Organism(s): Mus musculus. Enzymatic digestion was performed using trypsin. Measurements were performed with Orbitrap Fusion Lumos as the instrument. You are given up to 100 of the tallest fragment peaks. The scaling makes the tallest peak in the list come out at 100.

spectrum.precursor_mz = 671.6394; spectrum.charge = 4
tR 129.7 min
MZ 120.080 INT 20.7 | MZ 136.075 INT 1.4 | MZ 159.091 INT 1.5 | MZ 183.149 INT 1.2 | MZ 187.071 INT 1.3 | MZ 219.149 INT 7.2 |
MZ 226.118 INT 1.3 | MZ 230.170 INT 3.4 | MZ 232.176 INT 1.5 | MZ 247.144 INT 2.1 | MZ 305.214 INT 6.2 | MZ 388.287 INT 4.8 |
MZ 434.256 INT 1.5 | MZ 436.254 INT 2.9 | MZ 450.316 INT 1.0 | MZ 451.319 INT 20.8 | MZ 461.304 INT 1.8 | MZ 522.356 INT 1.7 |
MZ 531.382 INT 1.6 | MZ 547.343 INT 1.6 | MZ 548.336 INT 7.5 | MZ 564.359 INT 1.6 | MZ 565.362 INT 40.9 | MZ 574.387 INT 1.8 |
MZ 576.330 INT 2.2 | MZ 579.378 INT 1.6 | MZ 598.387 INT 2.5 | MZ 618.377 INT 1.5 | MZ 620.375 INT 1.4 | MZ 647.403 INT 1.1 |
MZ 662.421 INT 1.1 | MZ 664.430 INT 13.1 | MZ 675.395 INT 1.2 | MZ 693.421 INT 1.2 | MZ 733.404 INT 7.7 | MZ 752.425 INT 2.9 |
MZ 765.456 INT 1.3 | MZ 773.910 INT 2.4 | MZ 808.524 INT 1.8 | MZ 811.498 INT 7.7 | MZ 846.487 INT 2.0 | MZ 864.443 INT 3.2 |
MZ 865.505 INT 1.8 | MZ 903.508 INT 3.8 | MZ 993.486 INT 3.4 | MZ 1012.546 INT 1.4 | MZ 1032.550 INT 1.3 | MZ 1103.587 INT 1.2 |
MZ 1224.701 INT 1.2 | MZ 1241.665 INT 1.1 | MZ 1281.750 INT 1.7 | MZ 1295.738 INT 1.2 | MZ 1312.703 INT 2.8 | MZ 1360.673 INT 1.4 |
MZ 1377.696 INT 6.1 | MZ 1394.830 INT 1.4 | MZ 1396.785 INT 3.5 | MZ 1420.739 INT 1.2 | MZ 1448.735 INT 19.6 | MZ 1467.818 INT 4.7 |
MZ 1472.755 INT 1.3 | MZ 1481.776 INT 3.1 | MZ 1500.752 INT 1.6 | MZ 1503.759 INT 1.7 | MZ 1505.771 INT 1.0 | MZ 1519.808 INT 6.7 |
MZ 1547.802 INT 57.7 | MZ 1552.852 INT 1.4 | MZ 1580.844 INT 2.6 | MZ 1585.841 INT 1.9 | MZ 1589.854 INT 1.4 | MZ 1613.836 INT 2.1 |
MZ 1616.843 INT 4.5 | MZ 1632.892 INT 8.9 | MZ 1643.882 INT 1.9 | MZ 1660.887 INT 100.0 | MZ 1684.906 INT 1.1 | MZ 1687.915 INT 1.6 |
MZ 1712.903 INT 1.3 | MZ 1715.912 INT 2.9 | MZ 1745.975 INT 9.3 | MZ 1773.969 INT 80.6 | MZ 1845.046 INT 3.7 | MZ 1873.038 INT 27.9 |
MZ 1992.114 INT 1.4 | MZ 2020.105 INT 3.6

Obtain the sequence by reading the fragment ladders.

The precursor is at m/z 671.6394, its charge is 4+, and its neutral mass is 2682.528 Da.

Beginning at water plus a proton (19.018), read the y ions from the C-terminus:
y1 451.319: +432.301 = K(+304.21)
y2 565.362: +114.043 = N
y3 664.430: +99.068 = V
y4 811.498: +147.068 = F
Interval from the last y ion to the full peptide (MH+): 1872.04 = a gap, left open

Beginning at a proton (1.007), read the b ions from the N-terminus:
b1 436.254: +435.247 = M with the terminal +304.21
b3 620.375: +184.121 = tentatively A + L/I, order unknown
b5 864.443: +244.068 = tentatively D + E, order unknown
b6 993.486: +129.043 = E
b(n) 1377.696: +384.210 = a gap, left open
b(n) 1448.735: +71.039 = A
b(n) 1547.802: +99.067 = V
b(n) 1660.887: +113.085 = L/I
b(n) 1773.969: +113.082 = L/I
b(n) 1873.038: +99.069 = V
b(n) 2020.105: +147.067 = F
How far from the last b ion to MH+ minus water? 645.42 = a gap, left open

Together the steps give [TMTpro]-M[184.121 Da][244.068 Da]E[384.210 Da]AVLLVFVNK[TMTpro], with each open stretch written as its mass. Leu and Ile weigh the same, so both are written L.

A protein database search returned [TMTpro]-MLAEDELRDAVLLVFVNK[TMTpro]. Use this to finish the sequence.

The gap of 184.121 is LA, calculated 184.121.
The gap of 244.068 is ED, calculated 244.070.
The gap of 384.210 is LRD, calculated 384.212.
Total: 2682.528 Da calculated, 2682.528 Da from the precursor.

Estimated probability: 99%
Interpreted peaks:
451.319: y1
565.362: y2
664.430: y3
811.498: y4
564.359: y12+++
436.254: b1
620.375: b3
864.443: b5
993.486: b6
1377.696: b9
1448.735: b10
1547.802: b11
1660.887: b12
1773.969: b13
1873.038: b14
2020.105: b15
548.336: y2-NH3
647.403: y3-NH3
1360.673: b9-NH3
1420.739: a10
1519.808: a11
1632.892: a12
1745.975: a13
1845.046: a14
1992.114: a15
187.071: internal DA
219.149: internal VF-CO
247.144: internal VF
120.080: immonium F
305.214: cleaved tag